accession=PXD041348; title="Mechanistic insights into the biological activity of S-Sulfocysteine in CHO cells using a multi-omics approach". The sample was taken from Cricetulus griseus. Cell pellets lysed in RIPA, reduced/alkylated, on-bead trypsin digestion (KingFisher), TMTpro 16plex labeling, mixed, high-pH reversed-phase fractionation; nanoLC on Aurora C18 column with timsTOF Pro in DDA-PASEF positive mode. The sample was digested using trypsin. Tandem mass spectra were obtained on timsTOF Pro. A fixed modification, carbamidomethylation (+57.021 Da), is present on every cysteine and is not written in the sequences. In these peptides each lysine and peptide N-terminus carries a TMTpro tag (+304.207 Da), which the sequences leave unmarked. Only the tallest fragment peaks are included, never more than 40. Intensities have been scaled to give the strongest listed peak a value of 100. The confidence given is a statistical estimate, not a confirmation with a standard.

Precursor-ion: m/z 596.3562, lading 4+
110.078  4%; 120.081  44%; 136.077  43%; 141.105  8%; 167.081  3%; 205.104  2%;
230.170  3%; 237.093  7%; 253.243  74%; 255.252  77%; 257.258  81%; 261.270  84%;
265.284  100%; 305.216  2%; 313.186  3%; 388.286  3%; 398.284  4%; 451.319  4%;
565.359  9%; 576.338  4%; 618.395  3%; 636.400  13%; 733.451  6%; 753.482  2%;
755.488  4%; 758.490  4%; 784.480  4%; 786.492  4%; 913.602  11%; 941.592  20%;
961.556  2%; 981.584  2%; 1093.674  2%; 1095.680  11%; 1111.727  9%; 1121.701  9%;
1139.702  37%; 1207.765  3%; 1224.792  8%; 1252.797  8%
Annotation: y1 (451.319) | y2 (565.359) | y3 (636.400) | y4 (733.451) | b3 (941.592) | b5 (1139.702) | b6 (1252.797) | b5-H2O (1121.701) | a3 (913.602) | a6 (1224.792) | imm(F) (120.081) | imm(Y) (136.077) | whole tag (305.216)
Peptide call: KGFPTIYFSPANK, probability 99%
Modifications: only the fixed ones | Chemical formula: C95[13C]21H179N19[15N]6O27 | Monoisotopic mass: 2381.3929 Da | Precursor error: +1.2 ppm | Matched intensity: 30% | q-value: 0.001 | Precursor neutral mass: 2381.396 Da | Cleavage: one end was not made by the enzyme